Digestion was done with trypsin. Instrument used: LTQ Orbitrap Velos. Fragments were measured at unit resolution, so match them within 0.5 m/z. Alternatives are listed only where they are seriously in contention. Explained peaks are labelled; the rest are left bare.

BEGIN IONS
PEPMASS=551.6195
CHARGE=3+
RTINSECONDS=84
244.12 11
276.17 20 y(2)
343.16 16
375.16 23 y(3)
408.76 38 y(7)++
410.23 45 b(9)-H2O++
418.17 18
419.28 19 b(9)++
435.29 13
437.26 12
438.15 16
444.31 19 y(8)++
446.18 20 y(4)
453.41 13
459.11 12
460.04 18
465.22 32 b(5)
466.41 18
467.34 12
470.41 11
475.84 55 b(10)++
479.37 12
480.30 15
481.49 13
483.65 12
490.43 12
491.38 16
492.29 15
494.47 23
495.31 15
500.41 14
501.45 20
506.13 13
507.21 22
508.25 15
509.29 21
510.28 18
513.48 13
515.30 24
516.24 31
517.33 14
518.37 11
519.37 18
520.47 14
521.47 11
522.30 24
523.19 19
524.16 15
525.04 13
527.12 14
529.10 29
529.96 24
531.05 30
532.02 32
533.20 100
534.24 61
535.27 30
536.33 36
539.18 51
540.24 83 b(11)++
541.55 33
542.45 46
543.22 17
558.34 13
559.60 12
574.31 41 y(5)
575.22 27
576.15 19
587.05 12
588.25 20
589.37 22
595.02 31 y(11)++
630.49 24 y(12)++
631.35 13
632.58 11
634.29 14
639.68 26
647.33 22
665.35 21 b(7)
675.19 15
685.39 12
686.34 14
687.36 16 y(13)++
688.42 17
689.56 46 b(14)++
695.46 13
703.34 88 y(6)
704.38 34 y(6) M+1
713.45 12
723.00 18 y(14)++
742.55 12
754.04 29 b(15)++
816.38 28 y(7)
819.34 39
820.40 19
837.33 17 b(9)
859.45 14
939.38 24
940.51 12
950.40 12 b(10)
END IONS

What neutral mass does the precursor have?
1651.837 Da, calculated as (m/z − 1.00728) × 3.

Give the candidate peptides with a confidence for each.
* (pyro)-QPANATVTAIEQAVEK (0.99)